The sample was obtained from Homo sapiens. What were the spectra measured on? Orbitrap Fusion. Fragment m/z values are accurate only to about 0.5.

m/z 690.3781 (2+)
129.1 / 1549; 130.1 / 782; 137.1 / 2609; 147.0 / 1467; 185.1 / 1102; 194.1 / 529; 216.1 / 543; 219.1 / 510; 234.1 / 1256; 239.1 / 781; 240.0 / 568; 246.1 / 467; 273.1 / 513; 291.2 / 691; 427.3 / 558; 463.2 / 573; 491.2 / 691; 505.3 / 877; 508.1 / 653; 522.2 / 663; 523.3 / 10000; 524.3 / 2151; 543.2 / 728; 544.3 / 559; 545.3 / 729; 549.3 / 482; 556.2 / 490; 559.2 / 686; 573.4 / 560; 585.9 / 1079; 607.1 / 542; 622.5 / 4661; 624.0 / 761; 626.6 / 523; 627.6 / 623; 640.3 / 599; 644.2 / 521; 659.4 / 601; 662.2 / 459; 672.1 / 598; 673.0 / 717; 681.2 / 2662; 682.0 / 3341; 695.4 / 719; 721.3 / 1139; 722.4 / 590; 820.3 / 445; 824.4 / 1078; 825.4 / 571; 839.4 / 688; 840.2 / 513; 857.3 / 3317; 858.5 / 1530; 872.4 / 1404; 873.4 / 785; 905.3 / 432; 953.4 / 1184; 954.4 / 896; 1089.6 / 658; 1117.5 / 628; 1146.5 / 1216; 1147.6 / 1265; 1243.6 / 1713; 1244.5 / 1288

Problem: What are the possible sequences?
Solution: K[Label:13C(6)15N(2)]PGK[Label:13C(6)15N(2)]EEGDPLQR[Label:13C(6)15N(4)], very strong, 99%

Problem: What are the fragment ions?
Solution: 185.1 is y1; 523.3 is y4; 695.4 is y6; 824.4 is y7; 953.4 is y8; 1089.6 is y9; 545.3 is y9^2; 1146.5 is y10; 1243.6 is y11; 622.5 is y11^2; 234.1 is b2; 291.2 is b3; 427.3 is b4; 556.2 is b5; 857.3 is b8; 505.3 is y4-H2O; 216.1 is b2-H2O; 273.1 is b3-H2O; 839.4 is b8-H2O; 681.2 is parent-H2O^2; 524.3 is y4 isotope; 825.4 is y7 isotope; 858.5 is b8 isotope; 1244.5 is y11 isotope

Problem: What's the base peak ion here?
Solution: The signal at m/z 523.3 is annotated y4: the last 4 residues (PLQR), charge 1+.

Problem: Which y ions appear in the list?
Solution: y1, y4, y6, y7, y8, y9, y10 and y11.

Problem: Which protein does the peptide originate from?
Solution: Mitotic checkpoint serine/threonine-protein kinase BUB1 beta (BUB1B, O60566), residues 370 to 381.

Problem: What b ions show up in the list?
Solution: b2, b3, b4, b5 and b8.